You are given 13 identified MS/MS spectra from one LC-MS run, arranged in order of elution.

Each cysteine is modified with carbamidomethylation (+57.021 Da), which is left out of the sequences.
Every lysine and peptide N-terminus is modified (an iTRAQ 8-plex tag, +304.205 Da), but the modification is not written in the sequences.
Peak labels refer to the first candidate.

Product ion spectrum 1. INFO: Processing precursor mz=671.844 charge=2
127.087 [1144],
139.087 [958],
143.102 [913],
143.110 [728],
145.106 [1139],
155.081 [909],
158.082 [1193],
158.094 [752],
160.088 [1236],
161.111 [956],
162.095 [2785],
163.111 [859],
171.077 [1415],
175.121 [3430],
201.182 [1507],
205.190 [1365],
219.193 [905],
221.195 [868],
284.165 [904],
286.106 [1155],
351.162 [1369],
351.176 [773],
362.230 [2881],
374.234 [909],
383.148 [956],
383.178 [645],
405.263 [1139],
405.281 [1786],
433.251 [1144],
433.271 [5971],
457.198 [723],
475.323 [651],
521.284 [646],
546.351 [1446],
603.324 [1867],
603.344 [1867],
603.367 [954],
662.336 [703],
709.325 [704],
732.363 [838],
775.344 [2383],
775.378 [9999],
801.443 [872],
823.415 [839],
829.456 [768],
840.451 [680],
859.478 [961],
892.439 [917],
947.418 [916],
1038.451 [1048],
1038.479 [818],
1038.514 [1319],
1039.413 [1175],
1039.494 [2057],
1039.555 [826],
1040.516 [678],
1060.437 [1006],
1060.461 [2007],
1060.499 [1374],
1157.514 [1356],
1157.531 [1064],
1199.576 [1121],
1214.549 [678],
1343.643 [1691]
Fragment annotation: y1-NH3 (158.094), y1 (175.121), b2 (521.284), y6 (709.325), b7 (1039.555)
Best hit: SELSGNFER
Chance of being right: 90%
Mods: only the fixed ones
Molecular formula: C50[13C]7H91N16[15N]O20
Bonds covered: 4 of 8
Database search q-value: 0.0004
Observed mass: 1341.673 Da

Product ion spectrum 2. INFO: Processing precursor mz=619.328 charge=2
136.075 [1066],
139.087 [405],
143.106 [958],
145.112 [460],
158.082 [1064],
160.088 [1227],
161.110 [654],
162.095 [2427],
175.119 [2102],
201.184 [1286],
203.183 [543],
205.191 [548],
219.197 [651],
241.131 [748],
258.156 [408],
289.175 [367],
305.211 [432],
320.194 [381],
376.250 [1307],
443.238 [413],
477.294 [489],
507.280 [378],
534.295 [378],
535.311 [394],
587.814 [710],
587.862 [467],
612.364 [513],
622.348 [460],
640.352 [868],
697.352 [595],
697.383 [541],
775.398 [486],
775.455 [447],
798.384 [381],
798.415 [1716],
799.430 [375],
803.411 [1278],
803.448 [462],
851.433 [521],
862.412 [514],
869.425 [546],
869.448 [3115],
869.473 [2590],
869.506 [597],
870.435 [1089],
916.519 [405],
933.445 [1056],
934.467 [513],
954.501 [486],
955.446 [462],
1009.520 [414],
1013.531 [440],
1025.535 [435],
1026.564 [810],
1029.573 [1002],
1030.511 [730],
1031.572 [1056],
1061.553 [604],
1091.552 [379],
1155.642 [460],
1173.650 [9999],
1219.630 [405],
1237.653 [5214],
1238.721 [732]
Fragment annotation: imm. Y (136.075), y1 (175.119), y2-CH4SO (258.156), tag ion (305.211), b1 (376.250), b2 (477.294), a3 (612.364), b3-H2O (622.348), b3 (640.352), y6-CH4SO (798.415), b4 (803.411), y6 (862.412), b5 (916.519), precursor (1237.653)
Best hit: ATYYIM[Oxidation]R
Chance of being right: 90%
Mods: oxidation on M6
Molecular formula: C49[13C]7H88N13[15N]O15S
Bonds covered: 6 of 6
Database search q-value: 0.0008
Observed mass: 1236.641 Da

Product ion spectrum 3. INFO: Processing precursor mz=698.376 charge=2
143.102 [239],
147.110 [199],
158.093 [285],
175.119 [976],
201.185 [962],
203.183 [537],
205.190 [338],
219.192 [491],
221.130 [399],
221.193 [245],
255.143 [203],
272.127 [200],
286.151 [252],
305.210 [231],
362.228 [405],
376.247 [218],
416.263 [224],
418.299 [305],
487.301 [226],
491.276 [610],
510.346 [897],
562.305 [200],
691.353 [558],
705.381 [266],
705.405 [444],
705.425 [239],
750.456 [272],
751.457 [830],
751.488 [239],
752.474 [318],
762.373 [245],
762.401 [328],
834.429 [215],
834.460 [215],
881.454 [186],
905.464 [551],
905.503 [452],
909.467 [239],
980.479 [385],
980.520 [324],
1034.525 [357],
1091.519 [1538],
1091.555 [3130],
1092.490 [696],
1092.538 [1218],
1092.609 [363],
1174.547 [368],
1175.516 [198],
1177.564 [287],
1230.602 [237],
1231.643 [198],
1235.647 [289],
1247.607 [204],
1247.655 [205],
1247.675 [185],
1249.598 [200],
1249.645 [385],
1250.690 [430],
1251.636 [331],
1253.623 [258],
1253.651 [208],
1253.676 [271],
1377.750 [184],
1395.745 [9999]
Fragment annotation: y1-NH3 (158.093), y1 (175.119), y3-NH3 (286.151), b1 (362.228), y4 (416.263), y5 (487.301), b2 (491.276), b3 (562.305), b4 (691.353), y7 (705.405), b5 (762.401), y8 (834.460), b6 (909.467), y10 (1034.525)
Best hit: GEAEAFAIGAR
Chance of being right: 90%
Mods: only the fixed ones
Molecular formula: C54[13C]7H98N17[15N]O19
Bonds covered: 8 of 10
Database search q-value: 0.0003
Observed mass: 1394.737 Da

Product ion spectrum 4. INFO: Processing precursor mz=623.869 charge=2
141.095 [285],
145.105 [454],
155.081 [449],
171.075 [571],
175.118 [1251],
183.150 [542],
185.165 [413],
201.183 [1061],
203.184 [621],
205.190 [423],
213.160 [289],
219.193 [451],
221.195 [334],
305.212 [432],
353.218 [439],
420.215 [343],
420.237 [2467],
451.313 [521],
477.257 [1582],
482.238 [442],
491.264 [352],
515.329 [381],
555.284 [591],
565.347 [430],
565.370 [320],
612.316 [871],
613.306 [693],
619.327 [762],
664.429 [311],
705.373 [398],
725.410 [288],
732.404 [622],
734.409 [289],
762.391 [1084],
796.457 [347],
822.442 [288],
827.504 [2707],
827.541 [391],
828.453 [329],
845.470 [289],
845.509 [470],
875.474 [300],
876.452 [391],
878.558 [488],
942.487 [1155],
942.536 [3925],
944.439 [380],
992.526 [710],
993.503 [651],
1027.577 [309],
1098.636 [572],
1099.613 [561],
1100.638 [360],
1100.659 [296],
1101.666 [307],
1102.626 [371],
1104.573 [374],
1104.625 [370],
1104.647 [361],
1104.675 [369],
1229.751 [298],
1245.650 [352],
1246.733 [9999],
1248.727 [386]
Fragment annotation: y1 (175.118), tag ion (305.212), b1 (420.237), y4 (515.329), b3 (619.327), b4 (732.404), y7 (827.504), b5 (845.509), precursor (1246.733)
Best hit: DAQLLLNR
Chance of being right: 98%
Mods: only the fixed ones
Molecular formula: C47[13C]7H95N16[15N]O16
Bonds covered: 5 of 7
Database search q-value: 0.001
Observed mass: 1245.723 Da

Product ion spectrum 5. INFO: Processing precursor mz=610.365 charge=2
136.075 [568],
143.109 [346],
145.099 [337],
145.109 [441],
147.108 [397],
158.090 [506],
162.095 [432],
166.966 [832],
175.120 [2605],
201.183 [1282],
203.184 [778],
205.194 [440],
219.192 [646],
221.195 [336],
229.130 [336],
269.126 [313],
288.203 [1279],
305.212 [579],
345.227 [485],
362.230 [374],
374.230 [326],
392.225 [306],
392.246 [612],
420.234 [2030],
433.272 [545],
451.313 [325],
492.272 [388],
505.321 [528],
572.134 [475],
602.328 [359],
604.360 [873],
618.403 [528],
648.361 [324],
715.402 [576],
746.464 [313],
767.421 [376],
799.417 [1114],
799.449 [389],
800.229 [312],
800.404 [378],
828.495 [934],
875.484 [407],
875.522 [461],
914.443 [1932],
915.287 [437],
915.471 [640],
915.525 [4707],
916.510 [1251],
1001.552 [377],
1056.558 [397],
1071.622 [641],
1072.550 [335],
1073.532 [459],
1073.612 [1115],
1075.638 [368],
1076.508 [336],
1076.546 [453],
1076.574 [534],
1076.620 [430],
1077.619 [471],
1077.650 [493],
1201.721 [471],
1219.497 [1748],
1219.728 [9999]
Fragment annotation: y1-NH3 (158.090), y1 (175.120), y2-NH3 (229.130), tag ion (305.212), y3 (345.227), b1 (392.246), b2 (505.321), y5 (602.328), b3 (618.403), y6 (715.402), b4 (746.464), y7 (828.495), b5 (875.522), precursor (1219.728)
Best hit: SIIQEVAR
Chance of being right: 99%
Mods: only the fixed ones
Molecular formula: C46[13C]7H94N15[15N]O16
Bonds covered: 6 of 7
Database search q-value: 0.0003
Observed mass: 1218.715 Da

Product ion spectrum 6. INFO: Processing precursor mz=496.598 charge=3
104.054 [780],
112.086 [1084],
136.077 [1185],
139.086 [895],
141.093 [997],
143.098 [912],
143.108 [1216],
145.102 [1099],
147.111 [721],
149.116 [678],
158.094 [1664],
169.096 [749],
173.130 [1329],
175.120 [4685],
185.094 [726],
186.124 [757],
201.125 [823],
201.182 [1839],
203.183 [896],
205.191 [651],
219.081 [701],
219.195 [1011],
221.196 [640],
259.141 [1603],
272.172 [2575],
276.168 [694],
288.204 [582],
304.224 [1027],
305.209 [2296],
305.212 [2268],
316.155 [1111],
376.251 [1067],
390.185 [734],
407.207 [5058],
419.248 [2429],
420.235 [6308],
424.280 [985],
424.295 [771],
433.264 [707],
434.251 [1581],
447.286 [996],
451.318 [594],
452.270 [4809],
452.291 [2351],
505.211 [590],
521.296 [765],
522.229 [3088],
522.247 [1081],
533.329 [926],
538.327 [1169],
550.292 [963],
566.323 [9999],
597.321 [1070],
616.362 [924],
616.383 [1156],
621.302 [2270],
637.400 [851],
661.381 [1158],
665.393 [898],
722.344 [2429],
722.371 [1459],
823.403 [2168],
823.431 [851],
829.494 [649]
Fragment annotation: imm. M (104.054), imm. R-NH3 (112.086), y1-NH3 (158.094), y1 (175.120), y2-NH3 (259.141), y2 (276.168), tag ion (305.212), y3-NH3 (390.185), y3 (407.207), a1 (424.280), y4-NH3 (505.211), y4 (522.229), a2 (538.327), b2 (566.323), y5 (621.302), a3 (637.400), b3 (665.393), y6 (722.344), y7 (823.403)
Best hit: FNVTTVDMTR
Chance of being right: 99%
Mods: only the fixed ones
Molecular formula: C57[13C]7H106N17[15N]O20S
Bonds covered: 8 of 9
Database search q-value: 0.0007
Observed mass: 1486.772 Da

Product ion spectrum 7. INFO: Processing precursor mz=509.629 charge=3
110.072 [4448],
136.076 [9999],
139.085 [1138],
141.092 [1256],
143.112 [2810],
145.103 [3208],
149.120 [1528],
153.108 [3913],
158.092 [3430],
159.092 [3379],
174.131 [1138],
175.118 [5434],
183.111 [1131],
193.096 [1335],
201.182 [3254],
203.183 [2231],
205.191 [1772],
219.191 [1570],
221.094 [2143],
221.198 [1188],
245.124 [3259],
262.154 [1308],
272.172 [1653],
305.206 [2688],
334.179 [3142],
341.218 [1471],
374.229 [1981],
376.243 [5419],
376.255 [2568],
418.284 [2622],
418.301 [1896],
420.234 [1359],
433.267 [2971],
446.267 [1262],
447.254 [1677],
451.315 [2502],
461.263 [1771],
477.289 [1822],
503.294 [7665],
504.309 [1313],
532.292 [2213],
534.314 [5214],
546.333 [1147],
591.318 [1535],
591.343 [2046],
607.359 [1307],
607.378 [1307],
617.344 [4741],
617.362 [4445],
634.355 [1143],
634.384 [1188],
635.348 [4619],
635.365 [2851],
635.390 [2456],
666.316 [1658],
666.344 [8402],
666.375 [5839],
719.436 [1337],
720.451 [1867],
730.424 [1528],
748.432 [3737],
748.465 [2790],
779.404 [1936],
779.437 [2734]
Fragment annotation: imm. Y (136.076), y1-NH3 (158.092), y1 (175.118), y2-NH3 (245.124), y2 (262.154), b1 (376.255), y4 (446.267), int. LLYG (447.254), b2 (477.289), y5 (503.294), b3 (534.314), b4-H2O (617.362), b4 (635.365), y6 (666.344), a5 (720.451), b5 (748.465), y7 (779.437)
Best hit: ATGTLLYGLASR
Chance of being right: 99%
Mods: only the fixed ones
Molecular formula: C61[13C]7H115N18[15N]O20
Bonds covered: 10 of 11
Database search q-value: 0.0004
Observed mass: 1525.865 Da

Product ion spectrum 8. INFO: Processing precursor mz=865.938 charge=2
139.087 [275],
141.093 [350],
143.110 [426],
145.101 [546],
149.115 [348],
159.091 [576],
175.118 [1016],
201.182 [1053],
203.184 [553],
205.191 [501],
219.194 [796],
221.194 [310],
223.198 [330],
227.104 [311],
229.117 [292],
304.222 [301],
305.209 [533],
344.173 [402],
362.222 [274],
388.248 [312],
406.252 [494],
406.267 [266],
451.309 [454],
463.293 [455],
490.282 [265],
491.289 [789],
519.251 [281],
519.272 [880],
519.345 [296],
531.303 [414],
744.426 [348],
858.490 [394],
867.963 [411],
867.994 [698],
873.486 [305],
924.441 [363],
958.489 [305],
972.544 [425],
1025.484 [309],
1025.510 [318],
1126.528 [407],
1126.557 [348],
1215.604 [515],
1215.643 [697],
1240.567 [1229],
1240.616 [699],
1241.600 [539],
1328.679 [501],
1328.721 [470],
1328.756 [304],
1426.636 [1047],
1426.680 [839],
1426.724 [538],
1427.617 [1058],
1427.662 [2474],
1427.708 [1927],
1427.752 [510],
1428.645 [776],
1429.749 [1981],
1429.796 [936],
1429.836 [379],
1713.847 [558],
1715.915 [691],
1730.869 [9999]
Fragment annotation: imm. W (159.091), y1 (175.118), y2-NH3 (344.173), a1 (463.293), b1 (491.289), y4 (519.272), y7 (924.441), y8 (1025.510), y9 (1126.557), y10 (1240.616)
Best hit: WNTTLYEGTWR
Chance of being right: 90%
Mods: only the fixed ones
Molecular formula: C73[13C]7H115N20[15N]O22
Bonds covered: 6 of 10
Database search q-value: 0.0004
Observed mass: 1729.861 Da

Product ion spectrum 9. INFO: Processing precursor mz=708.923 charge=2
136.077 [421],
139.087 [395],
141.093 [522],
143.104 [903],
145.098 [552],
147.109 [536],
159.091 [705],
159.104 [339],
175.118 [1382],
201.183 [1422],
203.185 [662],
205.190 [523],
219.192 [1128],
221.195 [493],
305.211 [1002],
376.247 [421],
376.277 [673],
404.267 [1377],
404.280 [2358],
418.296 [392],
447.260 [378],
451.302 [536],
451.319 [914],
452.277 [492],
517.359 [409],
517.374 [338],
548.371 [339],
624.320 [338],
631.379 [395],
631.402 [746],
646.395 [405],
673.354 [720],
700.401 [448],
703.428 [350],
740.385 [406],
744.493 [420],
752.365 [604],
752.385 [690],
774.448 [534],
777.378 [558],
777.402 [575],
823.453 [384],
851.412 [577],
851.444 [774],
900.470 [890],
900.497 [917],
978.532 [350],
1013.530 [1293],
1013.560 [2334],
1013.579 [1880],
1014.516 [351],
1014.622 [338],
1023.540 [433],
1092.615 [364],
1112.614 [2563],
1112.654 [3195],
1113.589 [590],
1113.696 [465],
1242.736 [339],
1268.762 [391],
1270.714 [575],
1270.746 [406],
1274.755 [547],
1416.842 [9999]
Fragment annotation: y1 (175.118), tag ion (305.211), b1 (404.280), b2 (517.359), b3 (631.402), y6 (673.354), precursor-NH3++ (700.401), b4 (744.493), y8 (900.497), y9 (1013.579), b8 (1113.696), b9 (1242.736), precursor (1416.842)
Best hit: VLNLGQALER
Chance of being right: 99%
Mods: only the fixed ones
Molecular formula: C55[13C]7H109N18[15N]O18
Bonds covered: 6 of 9
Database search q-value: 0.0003
Observed mass: 1415.831 Da

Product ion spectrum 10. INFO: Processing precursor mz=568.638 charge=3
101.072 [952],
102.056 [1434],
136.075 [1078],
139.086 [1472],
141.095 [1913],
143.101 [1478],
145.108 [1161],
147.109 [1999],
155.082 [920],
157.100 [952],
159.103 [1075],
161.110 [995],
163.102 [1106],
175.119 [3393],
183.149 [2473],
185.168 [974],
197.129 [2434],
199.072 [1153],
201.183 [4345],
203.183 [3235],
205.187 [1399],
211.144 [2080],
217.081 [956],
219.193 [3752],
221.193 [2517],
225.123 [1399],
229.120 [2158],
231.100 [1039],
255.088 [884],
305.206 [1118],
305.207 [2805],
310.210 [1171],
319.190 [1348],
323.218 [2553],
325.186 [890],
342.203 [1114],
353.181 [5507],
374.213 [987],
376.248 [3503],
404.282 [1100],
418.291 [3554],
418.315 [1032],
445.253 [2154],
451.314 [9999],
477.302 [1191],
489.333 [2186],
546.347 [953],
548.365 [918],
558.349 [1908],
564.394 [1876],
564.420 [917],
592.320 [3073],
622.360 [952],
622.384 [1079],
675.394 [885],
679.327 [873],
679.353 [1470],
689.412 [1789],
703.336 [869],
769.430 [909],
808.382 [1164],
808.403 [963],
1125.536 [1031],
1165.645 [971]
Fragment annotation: imm. Q (101.072), imm. E (102.056), y1 (175.119), y3 (374.213), b1 (418.291), b2 (489.333), b4 (689.412), y6 (703.336)
Best hit: IAAEIAQAEEQAR
Chance of being right: 90%
Mods: only the fixed ones
Molecular formula: C65[13C]7H122N21[15N]O25
Bonds covered: 6 of 12
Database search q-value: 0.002
Observed mass: 1702.892 Da

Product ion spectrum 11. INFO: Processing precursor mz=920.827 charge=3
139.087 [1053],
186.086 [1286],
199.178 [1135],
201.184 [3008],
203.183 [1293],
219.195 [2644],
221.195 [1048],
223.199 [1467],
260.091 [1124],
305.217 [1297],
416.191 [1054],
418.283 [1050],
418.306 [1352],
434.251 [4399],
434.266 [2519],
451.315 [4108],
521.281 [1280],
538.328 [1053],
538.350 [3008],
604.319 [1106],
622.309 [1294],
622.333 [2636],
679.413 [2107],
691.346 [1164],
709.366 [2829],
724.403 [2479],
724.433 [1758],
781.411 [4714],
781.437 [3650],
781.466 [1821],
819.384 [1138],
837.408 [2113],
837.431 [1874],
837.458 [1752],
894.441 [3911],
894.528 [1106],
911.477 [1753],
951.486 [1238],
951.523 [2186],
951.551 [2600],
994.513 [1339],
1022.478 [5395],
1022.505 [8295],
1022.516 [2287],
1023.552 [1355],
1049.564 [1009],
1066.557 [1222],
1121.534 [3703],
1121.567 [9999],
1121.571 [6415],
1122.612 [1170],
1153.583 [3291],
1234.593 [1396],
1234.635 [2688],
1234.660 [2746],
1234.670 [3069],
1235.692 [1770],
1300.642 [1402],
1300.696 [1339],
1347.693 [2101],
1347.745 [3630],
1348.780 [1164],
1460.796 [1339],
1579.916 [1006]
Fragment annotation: int. QG (186.086), b1 (434.251), y1 (451.315), b2 (521.281), y2 (538.350), b3-H2O (604.319), b3 (622.333), b4-H2O (691.346), b4 (709.366), y4 (724.403), y5 (781.437), b5 (837.431), b6 (894.441), y6 (894.528), y7 (951.551), a7 (994.513), b7 (1022.505), y8 (1066.557), b8 (1121.571), y9 (1153.583), b9 (1234.660), b10 (1347.745)
Best hit: ESTSQGQVLLIFSDGLGGESK
Chance of being right: 99%
Mods: only the fixed ones
Molecular formula: C106[13C]14H198N30[15N]2O41
Bonds covered: 18 of 20
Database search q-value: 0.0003
Observed mass: 2759.459 Da

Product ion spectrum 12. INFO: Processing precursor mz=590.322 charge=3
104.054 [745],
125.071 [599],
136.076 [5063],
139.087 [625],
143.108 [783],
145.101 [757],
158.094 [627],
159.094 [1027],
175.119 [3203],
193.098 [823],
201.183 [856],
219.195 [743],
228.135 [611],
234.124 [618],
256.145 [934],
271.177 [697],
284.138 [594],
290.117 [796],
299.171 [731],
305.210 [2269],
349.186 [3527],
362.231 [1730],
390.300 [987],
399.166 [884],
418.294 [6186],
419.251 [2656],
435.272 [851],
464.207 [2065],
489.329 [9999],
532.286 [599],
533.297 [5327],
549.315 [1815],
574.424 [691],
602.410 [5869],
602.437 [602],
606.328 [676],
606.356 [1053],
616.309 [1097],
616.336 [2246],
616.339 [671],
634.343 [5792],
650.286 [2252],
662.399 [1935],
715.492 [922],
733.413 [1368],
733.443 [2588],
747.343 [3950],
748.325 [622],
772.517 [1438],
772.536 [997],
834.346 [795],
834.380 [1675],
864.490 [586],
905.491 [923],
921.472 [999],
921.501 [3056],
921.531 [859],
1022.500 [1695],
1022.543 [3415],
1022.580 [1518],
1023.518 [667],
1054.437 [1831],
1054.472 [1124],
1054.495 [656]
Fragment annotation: imm. M (104.054), y1-NH3 (158.094), y1 (175.119), y2-NH3 (271.177), int. TGM (290.117), int. ALN (299.171), tag ion (305.210), b1 (362.231), b2 (419.251), y3 (435.272), y4-NH3 (532.286), b3 (533.297), y4 (549.315), a4 (606.356), b4-H2O (616.336), b4 (634.343), y5 (662.399), y6 (733.443), y7 (864.490), b7 (905.491), y8 (921.501), y9 (1022.543)
Best hit: GGNTLTGMALNFIR
Chance of being right: 99%
Mods: only the fixed ones
Molecular formula: C70[13C]7H129N22[15N]O22S
Bonds covered: 12 of 13
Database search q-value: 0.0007
Observed mass: 1767.944 Da

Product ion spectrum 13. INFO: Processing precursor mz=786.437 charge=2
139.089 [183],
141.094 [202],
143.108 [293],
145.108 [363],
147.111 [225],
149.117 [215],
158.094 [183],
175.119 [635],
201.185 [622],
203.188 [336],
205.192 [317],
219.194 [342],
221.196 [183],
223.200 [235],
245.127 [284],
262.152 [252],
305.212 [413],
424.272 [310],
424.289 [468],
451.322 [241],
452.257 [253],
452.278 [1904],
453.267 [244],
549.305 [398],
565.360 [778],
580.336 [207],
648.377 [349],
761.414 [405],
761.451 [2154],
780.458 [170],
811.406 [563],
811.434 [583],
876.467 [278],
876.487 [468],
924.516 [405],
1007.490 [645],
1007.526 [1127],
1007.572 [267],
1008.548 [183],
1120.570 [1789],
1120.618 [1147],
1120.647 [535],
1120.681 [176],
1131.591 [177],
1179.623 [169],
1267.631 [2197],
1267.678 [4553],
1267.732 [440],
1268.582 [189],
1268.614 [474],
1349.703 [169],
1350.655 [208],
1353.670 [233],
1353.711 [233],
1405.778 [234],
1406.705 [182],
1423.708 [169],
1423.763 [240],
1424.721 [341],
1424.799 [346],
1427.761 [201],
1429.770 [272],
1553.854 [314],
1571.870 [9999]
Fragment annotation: y1-NH3 (158.094), y1 (175.119), y2-NH3 (245.127), y2 (262.152), tag ion (305.212), a1 (424.289), b1 (452.278), y5 (549.305), b2 (565.360), y6 (648.377), y7 (761.451), b4 (811.434), y8 (876.487), b5 (924.516), y9 (1007.526), y10 (1120.618), b8-H2O (1179.623)
Best hit: FIMDLVSSLSR
Chance of being right: 99%
Mods: only the fixed ones
Molecular formula: C63[13C]7H118N17[15N]O20S
Bonds covered: 8 of 10
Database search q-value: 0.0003
Observed mass: 1570.859 Da

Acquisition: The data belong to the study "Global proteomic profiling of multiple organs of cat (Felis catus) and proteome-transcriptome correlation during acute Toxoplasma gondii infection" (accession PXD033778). The analysed material came from Felis catus. Experimental condition: time: 7 days post-infection. The protease here was trypsin. The instrument in this experiment was TripleTOF 5600.